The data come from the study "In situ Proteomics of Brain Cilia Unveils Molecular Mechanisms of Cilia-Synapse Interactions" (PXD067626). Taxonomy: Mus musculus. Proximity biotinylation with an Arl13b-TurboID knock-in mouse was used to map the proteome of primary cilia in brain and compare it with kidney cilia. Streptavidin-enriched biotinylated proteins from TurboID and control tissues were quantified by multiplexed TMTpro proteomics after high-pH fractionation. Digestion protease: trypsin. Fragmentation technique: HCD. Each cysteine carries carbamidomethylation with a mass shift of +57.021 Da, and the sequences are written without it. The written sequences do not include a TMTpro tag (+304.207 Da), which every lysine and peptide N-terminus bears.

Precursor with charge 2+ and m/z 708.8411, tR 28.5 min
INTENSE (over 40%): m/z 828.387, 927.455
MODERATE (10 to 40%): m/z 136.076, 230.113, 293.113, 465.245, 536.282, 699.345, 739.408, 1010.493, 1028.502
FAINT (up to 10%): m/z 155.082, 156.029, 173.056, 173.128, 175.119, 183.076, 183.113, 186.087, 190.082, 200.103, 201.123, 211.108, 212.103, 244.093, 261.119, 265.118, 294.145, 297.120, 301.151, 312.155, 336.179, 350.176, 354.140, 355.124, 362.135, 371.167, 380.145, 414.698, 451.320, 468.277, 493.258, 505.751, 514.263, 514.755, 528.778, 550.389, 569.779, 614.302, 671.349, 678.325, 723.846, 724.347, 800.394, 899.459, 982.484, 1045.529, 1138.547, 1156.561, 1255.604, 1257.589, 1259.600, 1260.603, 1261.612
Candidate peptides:
1) CAYEVTQANG | 99%
Calculated monoisotopic mass: 1415.6676 Da; Explained intensity: 73%; Backbone bonds with an ion: 8 of 9; From protein: Syntaxin-binding protein 1 (Stxbp1, O08599); Location: 552-561; Taxon: Mus musculus; Peptide ends: one end was not made by the enzyme
Fragment assignments: 136.076 imm(Y), 173.056 y2-NH3, 173.128 internal VT-CO, 183.113 internal VT-H2O, 186.087 internal AN, 190.082 y2, 200.103 internal QA, 201.123 internal VT, 212.103 internal TQ-H2O, 230.113 internal TQ, 244.093 y3-NH3, 261.119 y3, 265.118 internal YE-CO, 293.113 internal YE, 301.151 internal TQA, 371.167 y4-H2O, 465.245 b1, 536.282 b2, 671.349 a3, 699.345 b3, 800.394 a4, 828.387 b4, 899.459 a5, 927.455 b5, 1010.493 b6-H2O, 1028.502 b6, 1138.547 b7-H2O, 1156.561 b7